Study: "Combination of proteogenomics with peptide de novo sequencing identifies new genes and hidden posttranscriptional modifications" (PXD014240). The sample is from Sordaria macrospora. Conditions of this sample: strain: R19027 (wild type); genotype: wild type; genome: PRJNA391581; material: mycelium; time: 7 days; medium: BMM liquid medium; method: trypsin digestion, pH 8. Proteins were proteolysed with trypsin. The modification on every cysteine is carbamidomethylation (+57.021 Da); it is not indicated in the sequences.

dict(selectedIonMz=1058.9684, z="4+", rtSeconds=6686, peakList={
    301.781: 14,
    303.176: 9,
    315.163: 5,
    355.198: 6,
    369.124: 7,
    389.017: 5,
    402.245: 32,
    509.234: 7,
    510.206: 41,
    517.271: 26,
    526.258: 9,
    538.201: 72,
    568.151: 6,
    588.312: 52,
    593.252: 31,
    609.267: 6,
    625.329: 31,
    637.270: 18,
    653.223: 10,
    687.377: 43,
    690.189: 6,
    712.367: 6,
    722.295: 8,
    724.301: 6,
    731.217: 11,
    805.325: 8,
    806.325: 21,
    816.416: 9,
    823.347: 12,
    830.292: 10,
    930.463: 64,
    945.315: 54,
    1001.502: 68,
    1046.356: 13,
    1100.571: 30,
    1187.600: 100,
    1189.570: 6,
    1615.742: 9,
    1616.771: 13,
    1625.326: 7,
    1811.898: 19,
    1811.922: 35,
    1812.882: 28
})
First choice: no confident match
Precursor neutral mass: 4231.844 Da